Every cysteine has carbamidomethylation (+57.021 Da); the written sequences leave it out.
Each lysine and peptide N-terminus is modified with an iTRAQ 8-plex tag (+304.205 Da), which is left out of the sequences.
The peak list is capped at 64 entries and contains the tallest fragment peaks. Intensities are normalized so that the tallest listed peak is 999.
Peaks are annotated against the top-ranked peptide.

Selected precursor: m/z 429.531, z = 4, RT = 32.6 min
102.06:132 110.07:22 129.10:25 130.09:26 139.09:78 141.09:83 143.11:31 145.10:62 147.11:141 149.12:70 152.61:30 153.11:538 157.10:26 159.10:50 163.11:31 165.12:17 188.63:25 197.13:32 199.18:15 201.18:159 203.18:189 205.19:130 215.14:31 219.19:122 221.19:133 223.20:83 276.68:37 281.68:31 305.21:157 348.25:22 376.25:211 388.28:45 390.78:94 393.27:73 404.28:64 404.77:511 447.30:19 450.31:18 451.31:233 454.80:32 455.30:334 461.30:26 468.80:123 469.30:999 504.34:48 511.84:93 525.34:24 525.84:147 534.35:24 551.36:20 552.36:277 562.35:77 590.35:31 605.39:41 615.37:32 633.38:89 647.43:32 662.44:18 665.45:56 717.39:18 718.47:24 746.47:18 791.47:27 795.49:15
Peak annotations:
m/z 451.31: y1
m/z 552.36: y2
m/z 276.68: y2++
m/z 665.45: y3
m/z 447.30: y6+++
m/z 376.25: b1
m/z 404.77: b2++
m/z 469.30: b3++
m/z 525.84: b4++
m/z 534.35: y2-H2O
m/z 647.43: y3-H2O
m/z 348.25: a1
m/z 102.06: imm. E
m/z 305.21: intact tag
Candidates:
1. AKEILTK	85%
2. other	15%
Modified residues: only the fixed ones
Chemical formula: C57[13C]21H139N18[15N]3O20
Theoretical neutral mass: 1714.1121 Da
Share of listed intensity explained: 44%
Backbone bonds with an ion: 6 of 6
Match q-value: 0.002
Observed mass: 1714.095 Da
Order taken from the database: none

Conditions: Organism(s): Capra hircus. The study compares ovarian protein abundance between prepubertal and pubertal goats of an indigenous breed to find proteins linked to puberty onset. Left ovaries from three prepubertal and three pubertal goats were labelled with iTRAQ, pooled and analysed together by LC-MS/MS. Sample details: strain: Anhui white goat; material: ovary; itraq mix: prepubertal and pubertal ovaries. The digestion used trypsin. What were the spectra measured on? Q Exactive HF.